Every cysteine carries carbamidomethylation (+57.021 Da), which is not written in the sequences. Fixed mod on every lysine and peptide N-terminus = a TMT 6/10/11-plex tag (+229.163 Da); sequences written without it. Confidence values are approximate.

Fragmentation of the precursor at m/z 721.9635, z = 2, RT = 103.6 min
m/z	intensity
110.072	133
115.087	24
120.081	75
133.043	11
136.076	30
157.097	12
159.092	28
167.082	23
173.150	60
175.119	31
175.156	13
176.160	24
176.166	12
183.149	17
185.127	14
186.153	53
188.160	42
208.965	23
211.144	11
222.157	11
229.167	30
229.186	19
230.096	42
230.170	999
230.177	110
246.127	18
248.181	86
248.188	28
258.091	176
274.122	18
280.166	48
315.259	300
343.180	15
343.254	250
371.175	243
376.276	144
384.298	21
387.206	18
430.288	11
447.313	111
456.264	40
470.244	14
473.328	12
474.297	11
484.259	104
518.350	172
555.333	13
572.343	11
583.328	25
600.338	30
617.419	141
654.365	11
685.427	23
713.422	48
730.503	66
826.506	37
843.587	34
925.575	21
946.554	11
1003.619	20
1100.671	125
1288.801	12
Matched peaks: imm C(cam) (133.04), cleaved tag (230.17), a1 (315.26), b1 (343.25), internal PCL (371.18), y1 (376.28), internal CLI (387.21), y2-NH3 (430.29), y2 (447.31), internal PCLI (484.26), y3 (518.35), a3 (572.34), internal PCLIV (583.33), b3 (600.34), y4 (617.42), internal PCLIVA (654.37), a4 (685.43), b4 (713.42), y5 (730.50), b5 (826.51), y6 (843.59), b6 (925.58), y7 (1003.62), y8 (1100.67)
Likeliest peptide: IPCLIVAAK
Match probability: 99%
Formula: C61[13C]8H121N13[15N]2O15S
Mass error: +1.9 ppm
Intensity explained: 69%
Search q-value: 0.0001
Source protein: Mitochondrial Rho GTPase 1 (RHOT1, Q8IXI2)
Residues: 520-528
Measured neutral mass: 1441.912 Da
Order taken from the database: none

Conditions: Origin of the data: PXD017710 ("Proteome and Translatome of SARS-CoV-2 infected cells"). In terms of species, the sample is from Homo sapiens. Sample conditions: run type: fraction series; material: cells; fraction: 8. Proteolysis was carried out with trypsin. Setup: Q Exactive HF, HCD.